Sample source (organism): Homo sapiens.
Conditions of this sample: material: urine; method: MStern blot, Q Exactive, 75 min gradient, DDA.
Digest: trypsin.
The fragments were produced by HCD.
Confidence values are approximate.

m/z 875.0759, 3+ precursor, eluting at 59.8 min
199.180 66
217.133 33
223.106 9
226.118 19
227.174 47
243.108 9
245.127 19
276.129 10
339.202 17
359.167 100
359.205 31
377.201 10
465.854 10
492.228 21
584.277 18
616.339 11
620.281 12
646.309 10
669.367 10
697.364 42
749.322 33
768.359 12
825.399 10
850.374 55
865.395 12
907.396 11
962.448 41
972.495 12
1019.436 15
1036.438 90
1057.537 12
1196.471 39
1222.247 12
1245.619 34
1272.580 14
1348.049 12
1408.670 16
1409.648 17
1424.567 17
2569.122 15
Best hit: LLPFNPQLFQNNC[+57.0215]GETEQDTEK at M+1
Confidence: 0.90
Mods: carbamidomethylation on C13 | From protein: Endonuclease domain-containing 1 protein (ENDOD1, O94919) | Organism: Homo sapiens | Residues the ladder does not order: P3-N5, P6-Q10, G14-E15, T20-K22
Fragment matches: 377.201 y3, 492.228 y4, 620.281 y5, 749.322 y6, 850.374 y7, 1036.438 y9, 1196.471 y10, 1424.567 y12, 1019.436 y17^2, 227.174 b2, 199.180 a2, 217.133 internal PF-CO, 226.118 internal PQ, 243.108 internal QN, 245.127 internal PF, 339.202 internal PQL, 359.167 internal PFN, 584.277 internal PFNPQ, 697.364 internal PFNPQL